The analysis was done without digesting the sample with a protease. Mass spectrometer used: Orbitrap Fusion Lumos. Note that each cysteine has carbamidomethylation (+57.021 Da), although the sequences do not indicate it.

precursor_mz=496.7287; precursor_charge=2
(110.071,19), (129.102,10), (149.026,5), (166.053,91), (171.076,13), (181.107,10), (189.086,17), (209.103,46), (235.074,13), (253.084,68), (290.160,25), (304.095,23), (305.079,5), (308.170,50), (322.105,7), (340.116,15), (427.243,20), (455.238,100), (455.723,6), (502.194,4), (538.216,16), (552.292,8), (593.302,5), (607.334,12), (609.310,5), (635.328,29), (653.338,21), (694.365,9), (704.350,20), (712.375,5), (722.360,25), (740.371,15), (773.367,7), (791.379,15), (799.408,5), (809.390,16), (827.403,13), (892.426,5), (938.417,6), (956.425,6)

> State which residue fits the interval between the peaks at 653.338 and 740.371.
Subtraction gives 87.033, which matches the residue mass of serine (S) (87.032).

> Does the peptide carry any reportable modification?
Yes, modified as follows: oxidation on M9.

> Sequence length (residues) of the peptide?
A total of 9 residues.

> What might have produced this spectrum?
HAVFPTSSM[Oxidation] - 99%

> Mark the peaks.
[(110.071, "immonium H"), (166.053, "y1"), (181.107, "a2"), (189.086, "y2-64"), (209.103, "b2"), (235.074, "y2-18"), (253.084, "y2"), (290.160, "b3-18"), (308.170, "b3"), (322.105, "y3-18"), (340.116, "y3"), (427.243, "a4"), (455.238, "b4"), (538.216, "y5"), (552.292, "b5"), (635.328, "b6-18"), (653.338, "b6"), (712.375, "a7"), (722.360, "b7-18"), (740.371, "b7"), (799.408, "a8"), (809.390, "b8-18"), (827.403, "b8")]

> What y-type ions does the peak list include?
y1, y2, y3 and y5.

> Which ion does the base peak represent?
The ion observed at m/z 455.238 is b4. It represents the first 4 residues (HAVF), charge 1+.

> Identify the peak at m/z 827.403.
The signal at m/z 827.403 corresponds to b8, namely the first 8 residues (HAVFPTSS), charge 1+.

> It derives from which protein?
Beta-adducin (ADD2, P35612, Homo sapiens), residues 99 to 107.